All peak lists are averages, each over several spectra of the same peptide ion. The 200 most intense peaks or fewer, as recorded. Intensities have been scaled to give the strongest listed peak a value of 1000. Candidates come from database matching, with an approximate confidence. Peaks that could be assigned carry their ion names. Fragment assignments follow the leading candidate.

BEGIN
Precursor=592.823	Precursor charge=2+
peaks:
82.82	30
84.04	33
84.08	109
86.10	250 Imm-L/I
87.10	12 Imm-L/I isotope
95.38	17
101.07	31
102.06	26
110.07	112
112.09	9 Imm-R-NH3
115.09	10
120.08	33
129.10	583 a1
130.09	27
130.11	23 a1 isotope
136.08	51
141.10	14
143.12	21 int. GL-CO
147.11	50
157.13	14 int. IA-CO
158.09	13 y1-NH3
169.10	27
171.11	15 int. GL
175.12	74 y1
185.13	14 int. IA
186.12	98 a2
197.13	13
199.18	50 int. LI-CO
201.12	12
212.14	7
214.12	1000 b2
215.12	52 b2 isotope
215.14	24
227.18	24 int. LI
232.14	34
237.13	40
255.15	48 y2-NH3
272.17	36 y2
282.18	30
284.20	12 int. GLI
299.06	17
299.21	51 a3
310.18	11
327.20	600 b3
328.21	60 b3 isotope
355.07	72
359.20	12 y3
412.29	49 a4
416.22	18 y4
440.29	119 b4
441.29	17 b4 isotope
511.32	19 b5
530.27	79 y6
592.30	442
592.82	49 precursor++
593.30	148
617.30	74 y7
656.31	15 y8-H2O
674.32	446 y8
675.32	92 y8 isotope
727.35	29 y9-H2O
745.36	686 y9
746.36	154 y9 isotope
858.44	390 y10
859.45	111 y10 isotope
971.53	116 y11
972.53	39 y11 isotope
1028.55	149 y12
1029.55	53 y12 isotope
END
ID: (cam)-VGLIAGSGGGSPR (confident, 99%)
Formula: C49H85N17O17 | Calculated monoisotopic mass: 1183.6309 Da | Matched intensity: 80% | Backbone bonds with an ion: 11 of 12 | Protein match: 3-oxoacyl-[acyl-carrier-protein] synthase 1 (fabB, P0A953) | Protein positions: 99-111 | Protein's organism: Escherichia coli | Order taken from the database: none

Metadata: This one is from Escherichia coli. How were the ions fragmented? By HCD.